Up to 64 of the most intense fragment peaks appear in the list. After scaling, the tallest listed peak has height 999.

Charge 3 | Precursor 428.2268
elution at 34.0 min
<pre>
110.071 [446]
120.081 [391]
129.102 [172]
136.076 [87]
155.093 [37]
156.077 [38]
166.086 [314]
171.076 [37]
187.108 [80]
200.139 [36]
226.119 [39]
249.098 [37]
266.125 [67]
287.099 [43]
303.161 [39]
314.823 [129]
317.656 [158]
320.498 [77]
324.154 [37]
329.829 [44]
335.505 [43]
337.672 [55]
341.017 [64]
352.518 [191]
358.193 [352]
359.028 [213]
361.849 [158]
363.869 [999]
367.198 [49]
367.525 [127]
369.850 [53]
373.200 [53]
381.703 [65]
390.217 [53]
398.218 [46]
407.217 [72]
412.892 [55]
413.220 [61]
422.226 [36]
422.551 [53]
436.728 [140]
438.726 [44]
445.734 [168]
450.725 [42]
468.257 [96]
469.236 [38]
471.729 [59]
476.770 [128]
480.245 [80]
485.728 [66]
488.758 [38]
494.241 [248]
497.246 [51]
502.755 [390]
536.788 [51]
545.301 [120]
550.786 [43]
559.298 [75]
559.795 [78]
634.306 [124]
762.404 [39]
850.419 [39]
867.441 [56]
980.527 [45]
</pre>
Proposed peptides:
* HQRPDKQNLF, probability 0.99
Mods: none; Calculated monoisotopic mass: 1281.6578 Da; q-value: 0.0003; Organism: Homo sapiens; Order not shown by the fragments: H1-Q2, P4-D5
Labelled peaks: 110.071 -> immonium H; 120.081 -> immonium F; 166.086 -> y1; 249.098 -> b2-NH3; 266.125 -> b2; 317.656 -> b5²⁺; 381.703 -> b6²⁺; 422.226 -> b3; 422.551 -> parent-NH3³⁺; 436.728 -> b7-H2O²⁺; 445.734 -> b7²⁺; 494.241 -> b8-NH3²⁺; 497.246 -> int. QRPD; 502.755 -> b8²⁺; 550.786 -> b9-NH3²⁺; 559.298 -> b9²⁺; 559.795 -> b9²⁺+i; 634.306 -> b5; 762.404 -> b6

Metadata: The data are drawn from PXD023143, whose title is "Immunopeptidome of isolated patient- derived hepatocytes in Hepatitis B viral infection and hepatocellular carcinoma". Taxon: Homo sapiens. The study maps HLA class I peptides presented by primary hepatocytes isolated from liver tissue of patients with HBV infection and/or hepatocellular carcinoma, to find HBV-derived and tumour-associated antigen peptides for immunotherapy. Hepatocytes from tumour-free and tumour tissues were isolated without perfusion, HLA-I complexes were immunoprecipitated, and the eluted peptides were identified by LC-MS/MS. Sample conditions: extract: HLA-I bound peptides (immunoprecipitation). Undigested sample; no protease applied. MS instrument: Orbitrap Fusion Lumos | fragmentation: HCD.